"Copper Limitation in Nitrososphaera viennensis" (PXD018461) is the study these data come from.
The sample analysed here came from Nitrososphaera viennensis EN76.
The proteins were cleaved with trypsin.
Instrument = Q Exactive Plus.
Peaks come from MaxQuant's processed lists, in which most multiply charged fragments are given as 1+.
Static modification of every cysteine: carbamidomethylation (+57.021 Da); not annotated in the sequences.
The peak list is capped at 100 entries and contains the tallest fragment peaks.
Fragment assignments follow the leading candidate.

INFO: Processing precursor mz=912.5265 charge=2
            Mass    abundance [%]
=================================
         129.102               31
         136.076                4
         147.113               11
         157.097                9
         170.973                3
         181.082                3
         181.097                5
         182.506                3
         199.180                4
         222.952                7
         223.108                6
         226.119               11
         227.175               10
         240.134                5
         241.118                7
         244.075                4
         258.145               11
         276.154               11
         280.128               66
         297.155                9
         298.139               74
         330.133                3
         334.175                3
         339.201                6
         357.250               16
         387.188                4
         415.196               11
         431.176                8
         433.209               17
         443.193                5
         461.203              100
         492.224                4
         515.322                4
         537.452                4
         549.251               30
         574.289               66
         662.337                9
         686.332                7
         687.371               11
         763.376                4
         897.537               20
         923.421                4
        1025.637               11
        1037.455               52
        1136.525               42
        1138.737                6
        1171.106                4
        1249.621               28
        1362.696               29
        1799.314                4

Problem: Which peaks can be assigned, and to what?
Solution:
147.11: y1
357.25: y3
515.32: y5
897.54: y9
1025.64: y10
157.10: b1
258.15: b2
686.33: b6
240.13: b2-H2O
339.20: b3-H2O
129.10: a1

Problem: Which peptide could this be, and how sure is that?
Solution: [Carbamyl]-ITVDDVLKSPVVASPLK (90%)

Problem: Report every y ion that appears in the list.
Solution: y1, y3, y5, y9 and y10.

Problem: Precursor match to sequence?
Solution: The error is -1.1 ppm relative to the theoretical m/z of 912.5275.